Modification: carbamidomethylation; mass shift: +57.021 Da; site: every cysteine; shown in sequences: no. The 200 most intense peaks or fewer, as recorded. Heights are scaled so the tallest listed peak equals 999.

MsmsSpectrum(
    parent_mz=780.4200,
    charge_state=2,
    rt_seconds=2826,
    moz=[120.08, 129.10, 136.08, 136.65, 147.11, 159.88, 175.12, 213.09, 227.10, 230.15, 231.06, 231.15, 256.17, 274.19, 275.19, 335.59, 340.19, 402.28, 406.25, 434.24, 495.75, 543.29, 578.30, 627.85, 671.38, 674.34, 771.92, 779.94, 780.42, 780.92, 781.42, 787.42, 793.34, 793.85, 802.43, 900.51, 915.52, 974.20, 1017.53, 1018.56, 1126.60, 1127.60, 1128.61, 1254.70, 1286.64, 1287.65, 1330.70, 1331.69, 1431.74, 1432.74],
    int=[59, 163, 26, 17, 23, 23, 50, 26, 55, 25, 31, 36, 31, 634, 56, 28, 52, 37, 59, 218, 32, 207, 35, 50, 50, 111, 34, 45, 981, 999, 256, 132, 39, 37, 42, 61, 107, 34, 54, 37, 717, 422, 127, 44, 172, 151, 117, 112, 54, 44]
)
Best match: KTGFPEIIMPGDVR
Estimated confidence: 0.99
Alternative assignments: none
Mods: none
Molecular formula: C70H114N18O20S
Monoisotopic mass: 1558.8177 Da
Explained intensity: 84%
Protein: Dedicator of cytokinesis protein 1 (DOCK1, Q14185)
Neutral mass: 1558.825 Da
Order not fixed by the main ion series: G3-F4, P5-E6, P10-D12
Peaks accounted for: 780.92 -> precursor^2 iso1, 780.42 -> precursor^2, 1126.60 -> y10, 274.19 -> y2, 1127.60 -> y10 iso1, 781.42 -> precursor^2 iso2, 434.24 -> b4, 543.29 -> y5, 1286.64 -> b12, 1287.65 -> b12 iso1, 787.42 -> y7, 1128.61 -> y10 iso2, 1330.70 -> y12, 1331.69 -> y12 iso1, 674.34 -> y6, 900.51 -> y8, 120.08 -> F immonium, 406.25 -> a4, 275.19 -> y2 iso1, 227.10 -> int. PE, 1431.74 -> y13, 340.19 -> int. PEI, 175.12 -> y1, 1432.74 -> y13 iso1, 230.15 -> b2

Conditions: The sample was obtained from Homo sapiens. Peptides were generated by digestion with trypsin. The peptide ions were fragmented by HCD.